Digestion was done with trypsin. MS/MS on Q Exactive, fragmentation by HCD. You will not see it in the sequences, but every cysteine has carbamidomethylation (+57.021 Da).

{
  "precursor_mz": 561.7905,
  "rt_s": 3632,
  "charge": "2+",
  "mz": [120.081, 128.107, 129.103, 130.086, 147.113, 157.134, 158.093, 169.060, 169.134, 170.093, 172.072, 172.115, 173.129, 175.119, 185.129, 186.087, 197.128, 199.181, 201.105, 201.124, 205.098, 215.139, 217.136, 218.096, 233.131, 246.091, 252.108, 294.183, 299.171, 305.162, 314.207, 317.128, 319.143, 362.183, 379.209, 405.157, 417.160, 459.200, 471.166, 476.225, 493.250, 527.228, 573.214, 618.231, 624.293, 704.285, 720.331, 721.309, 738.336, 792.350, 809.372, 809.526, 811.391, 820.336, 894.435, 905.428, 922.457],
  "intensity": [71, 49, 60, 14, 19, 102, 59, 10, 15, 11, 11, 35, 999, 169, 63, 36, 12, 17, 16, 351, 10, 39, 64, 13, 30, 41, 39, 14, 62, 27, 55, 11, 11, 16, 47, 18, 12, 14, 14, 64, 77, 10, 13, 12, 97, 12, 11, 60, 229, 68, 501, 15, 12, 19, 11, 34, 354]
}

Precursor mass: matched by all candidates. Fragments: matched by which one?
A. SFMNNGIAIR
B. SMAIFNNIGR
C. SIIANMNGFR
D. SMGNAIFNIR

C

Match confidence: near certain
Fragment matches:
173.129: a2
809.372: y7
922.457: y8
201.124: b2
738.336: y6
175.119: y1
157.134: internal IA-CO
624.293: y5
493.250: y4
120.081: imm. F
792.350: y7-NH3
476.225: y4-NH3
185.129: internal IA
299.171: internal IAN
721.309: y6-NH3
158.093: y1-NH3
314.207: b3
379.209: y3
246.091: internal NM
186.087: internal AN
905.428: y8-NH3
305.162: y2-NH3
362.183: y3-NH3
218.096: internal NM-CO
319.143: internal NGF
317.128: internal ANM
172.072: internal NG
205.098: internal GF